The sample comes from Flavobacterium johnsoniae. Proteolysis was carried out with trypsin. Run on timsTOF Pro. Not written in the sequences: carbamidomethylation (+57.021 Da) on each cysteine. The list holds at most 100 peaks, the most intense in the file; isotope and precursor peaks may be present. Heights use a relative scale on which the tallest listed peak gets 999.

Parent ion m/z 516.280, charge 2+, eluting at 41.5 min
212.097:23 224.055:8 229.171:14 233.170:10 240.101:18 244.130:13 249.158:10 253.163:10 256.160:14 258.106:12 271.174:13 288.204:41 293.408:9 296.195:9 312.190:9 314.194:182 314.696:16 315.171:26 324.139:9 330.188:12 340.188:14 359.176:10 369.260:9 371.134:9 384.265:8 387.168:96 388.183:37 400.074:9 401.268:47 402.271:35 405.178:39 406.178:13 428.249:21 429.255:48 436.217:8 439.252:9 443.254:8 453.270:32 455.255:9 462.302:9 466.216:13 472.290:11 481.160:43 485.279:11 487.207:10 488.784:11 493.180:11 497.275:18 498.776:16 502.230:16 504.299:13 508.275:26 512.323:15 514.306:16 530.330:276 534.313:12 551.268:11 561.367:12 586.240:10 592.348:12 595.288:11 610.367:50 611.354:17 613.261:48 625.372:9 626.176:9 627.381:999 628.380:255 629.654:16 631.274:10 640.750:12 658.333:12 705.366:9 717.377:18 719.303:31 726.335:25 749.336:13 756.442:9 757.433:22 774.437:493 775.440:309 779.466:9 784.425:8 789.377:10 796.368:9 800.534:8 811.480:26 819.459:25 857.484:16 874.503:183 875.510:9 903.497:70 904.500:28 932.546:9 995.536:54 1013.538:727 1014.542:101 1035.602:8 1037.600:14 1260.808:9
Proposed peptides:
- QEFPEILR - 0.98
PTMs: none | Bonds covered: 6 of 7 | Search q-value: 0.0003 | Precursor neutral mass: 1030.545 Da
Interpreted peaks: y5 627.381; y6 774.437; y6 iso1 775.440; y4 530.330; y5 iso1 628.380; y5 2+ 314.194; b3-H2O 387.168; y7 903.497; y5-NH3 610.367; b5-H2O 613.261; y2 288.204; b3 405.178; int PEIL 453.270; y7 iso1 904.500; b6-H2O 726.335; y6-NH3 757.433; b2-H2O 240.101; y5 2+ iso1 314.696; b4 502.230; y4-H2O 512.323; int PEI 340.188; b3 iso1 406.178; y2-NH3 271.174; b2 258.106; b5 631.274; y6-H2O 756.442; y3-NH3 384.265; y7-H2O 2+ 443.254